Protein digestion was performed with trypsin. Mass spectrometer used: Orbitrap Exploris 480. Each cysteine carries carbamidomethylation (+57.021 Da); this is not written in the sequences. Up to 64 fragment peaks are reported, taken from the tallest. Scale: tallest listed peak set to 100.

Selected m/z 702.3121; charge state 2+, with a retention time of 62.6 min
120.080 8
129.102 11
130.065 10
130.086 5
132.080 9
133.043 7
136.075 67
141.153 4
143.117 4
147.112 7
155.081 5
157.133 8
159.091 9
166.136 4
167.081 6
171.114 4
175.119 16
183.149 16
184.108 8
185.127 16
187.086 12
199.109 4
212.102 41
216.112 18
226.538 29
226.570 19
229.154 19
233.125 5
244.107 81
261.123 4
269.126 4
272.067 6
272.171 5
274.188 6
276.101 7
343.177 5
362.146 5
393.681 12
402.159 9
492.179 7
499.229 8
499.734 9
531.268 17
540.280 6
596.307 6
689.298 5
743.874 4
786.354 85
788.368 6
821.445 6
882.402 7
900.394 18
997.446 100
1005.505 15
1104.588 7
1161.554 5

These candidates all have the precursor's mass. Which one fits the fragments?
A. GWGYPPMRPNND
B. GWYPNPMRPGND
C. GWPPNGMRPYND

It's B: GWYPNPMRPGND. Match counts for b and y ions: 1 for A, 8 for B and 1 for C.

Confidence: high, 99%
Assignments: 402.159 (y4), 689.298 (y6), 786.354 (y7), 393.681 (y7²⁺), 900.394 (y8), 997.446 (y9), 499.229 (y9²⁺), 244.107 (b2), 216.112 (a2), 155.081 (internal PG), 184.108 (internal PN-CO), 212.102 (internal PN), 233.125 (internal YP-CO), 261.123 (internal YP), 136.075 (immonium Y), 159.091 (immonium W), 499.734 (y9²⁺ M+1)